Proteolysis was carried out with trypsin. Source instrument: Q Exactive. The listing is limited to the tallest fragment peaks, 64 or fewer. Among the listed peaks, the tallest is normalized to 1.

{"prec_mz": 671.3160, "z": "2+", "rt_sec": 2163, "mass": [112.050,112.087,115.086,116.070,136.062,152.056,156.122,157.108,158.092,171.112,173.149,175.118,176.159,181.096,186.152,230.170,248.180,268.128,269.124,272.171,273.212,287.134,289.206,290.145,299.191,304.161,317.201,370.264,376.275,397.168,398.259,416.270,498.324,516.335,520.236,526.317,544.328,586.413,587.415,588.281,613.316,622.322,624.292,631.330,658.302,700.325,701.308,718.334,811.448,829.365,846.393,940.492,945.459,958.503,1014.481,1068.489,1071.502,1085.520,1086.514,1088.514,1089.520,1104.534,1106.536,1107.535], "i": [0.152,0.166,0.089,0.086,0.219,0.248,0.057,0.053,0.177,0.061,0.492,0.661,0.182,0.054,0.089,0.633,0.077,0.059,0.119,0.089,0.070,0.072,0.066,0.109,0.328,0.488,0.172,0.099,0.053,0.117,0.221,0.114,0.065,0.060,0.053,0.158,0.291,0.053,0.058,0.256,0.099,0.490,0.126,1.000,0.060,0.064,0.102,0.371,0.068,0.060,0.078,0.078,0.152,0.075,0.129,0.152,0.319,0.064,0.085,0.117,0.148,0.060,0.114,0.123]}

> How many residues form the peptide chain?
Residue count: 9.

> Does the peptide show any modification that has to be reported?
Yes, a TMT 6/10/11-plex tag on the N-terminus and phosphorylation on S1.

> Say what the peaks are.
112.09 = immonium R-NH3, 157.11 = y1-H2O, 158.09 = y1-NH3, 175.12 = y1, 230.17 = intact tag, 287.13 = y2-NH3, 304.16 = y2, 397.17 = b1, 398.26 = b2-H3PO4, 520.24 = y4, 526.32 = b3-H3PO4, 622.32 = p-H3PO4++, 624.29 = b3, 700.33 = y6-H2O, 701.31 = y6-NH3, 718.33 = y6, 811.45 = b6-H3PO4, 829.37 = y7-NH3, 846.39 = y7, 940.49 = b7-H3PO4, 945.46 = y8

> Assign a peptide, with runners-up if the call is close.
(tmt)-S(ph)VQPTSEER [secure]

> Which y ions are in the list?
y1, y2, y4, y6, y7 and y8.

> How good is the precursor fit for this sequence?
-0.1 ppm, based on a calculated m/z of 671.3161.